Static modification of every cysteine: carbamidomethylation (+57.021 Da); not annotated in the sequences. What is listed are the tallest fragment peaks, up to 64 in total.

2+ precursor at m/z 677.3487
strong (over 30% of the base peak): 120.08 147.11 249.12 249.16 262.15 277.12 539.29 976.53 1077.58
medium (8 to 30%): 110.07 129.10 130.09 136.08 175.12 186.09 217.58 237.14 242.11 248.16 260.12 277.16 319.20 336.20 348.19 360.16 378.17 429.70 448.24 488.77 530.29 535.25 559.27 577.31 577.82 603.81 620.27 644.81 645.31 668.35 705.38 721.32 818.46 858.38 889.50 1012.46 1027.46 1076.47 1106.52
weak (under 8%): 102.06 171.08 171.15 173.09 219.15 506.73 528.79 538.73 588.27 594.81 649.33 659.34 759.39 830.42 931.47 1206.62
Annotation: 147.11 = y1 +K, 248.16 = y2 +T, 319.20 = y3 +A, 448.24 = y4 +E, 705.38 = y6 +KE, 818.46 = y7 +L, 889.50 = y8 +A, 976.53 = y9 +S, 488.77 = y9++, 1077.58 = y10 +T, 539.29 = y10++, 1206.62 = y11 +E, 603.81 = y11++, 277.12 = b2 +FE, 378.17 = b3 +T, 129.10 = y1-H2O, 130.09 = y1-NH3, 559.27 = y5-H2O, 530.29 = y10-H2O++, 594.81 = y11-H2O++, 360.16 = b3-H2O, 249.12 = a2, 668.35 = prec-H2O++, 173.09 = int(AT), 242.11 = int(TSA-H2O), 260.12 = int(TSA), 102.06 = imm(E), 120.08 = imm(F)
Call: FETSALKEEATK (99%)
Modifications: none; Molecular formula: C59H96N14O22; Share of listed intensity explained: 61%; Bond coverage: 10 of 11; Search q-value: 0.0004; Species: Homo sapiens; Neutral mass: 1352.683 Da; Specificity: one end was not made by the enzyme

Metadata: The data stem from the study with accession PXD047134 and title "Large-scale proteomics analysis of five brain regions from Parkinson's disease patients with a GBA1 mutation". The sample derives from Homo sapiens. Experimental condition: material: brain tissue; clinical group: control. enzyme=trypsin. Acquisition details: instrument Q Exactive HF, fragmentation HCD.